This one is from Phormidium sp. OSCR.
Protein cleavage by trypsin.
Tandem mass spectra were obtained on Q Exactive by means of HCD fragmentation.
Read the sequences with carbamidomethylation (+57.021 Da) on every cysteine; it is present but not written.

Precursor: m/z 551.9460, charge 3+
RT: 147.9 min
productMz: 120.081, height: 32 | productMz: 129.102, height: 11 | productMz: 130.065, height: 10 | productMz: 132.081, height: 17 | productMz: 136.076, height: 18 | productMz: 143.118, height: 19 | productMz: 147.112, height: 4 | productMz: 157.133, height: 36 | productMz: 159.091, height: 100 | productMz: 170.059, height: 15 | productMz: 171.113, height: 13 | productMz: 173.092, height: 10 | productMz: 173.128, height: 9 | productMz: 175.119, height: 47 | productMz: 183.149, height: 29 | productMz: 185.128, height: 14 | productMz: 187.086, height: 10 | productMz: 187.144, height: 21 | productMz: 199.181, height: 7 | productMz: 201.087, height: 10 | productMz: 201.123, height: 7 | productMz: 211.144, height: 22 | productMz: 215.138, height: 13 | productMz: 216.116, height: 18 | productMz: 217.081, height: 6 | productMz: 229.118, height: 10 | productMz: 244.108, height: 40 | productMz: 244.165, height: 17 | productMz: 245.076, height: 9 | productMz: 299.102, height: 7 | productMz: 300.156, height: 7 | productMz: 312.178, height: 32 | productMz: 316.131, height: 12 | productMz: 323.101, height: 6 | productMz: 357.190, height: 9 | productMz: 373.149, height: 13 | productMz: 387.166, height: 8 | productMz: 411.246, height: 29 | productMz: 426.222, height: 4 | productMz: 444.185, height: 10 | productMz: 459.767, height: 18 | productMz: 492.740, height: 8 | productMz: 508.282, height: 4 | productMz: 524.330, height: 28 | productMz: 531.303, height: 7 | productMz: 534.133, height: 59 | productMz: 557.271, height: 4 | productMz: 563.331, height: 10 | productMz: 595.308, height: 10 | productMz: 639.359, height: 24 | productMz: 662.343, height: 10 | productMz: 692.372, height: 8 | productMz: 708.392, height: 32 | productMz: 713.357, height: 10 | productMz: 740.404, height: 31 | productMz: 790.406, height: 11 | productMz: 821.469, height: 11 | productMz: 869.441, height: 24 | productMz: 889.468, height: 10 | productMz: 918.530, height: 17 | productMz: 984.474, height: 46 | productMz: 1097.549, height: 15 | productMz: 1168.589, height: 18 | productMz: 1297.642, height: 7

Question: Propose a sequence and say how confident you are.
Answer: LGWEALDETDLVHR
Estimated probability: 99%

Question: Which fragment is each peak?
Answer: 159.091 (imm W), 175.119 (y1), 984.474 (y8), 244.108 (internal GW), 157.133 (internal AL-28), 312.178 (y2), 740.404 (y6), 411.246 (y3), 524.330 (y4), 639.359 (y5), 869.441 (y7), 143.118 (a2), 1168.589 (y10), 1097.549 (y9), 185.128 (internal AL), 373.149 (internal GWE), 171.113 (b2), 316.131 (internal WE), 444.185 (internal GWEA), 229.118 (internal LD), 173.092 (internal EA-28), 201.087 (internal EA), 245.076 (internal DE), 357.190 (b3), 492.740 (y8^2), 387.166 (internal WEA), 201.123 (internal LD-28), 300.156 (internal ALD), 1297.642 (y11), 217.081 (internal TD), 557.271 (b5), 426.222 (y7-18^2)

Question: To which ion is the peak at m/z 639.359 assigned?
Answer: Peak at m/z 639.359, assigned y5: the last 5 residues (DLVHR), charge 1+.

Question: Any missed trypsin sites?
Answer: No missed cleavages.

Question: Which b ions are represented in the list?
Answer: b2, b3 and b5.

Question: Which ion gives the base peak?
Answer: The peak at m/z 159.091 is imm W: the immonium ion of tryptophan.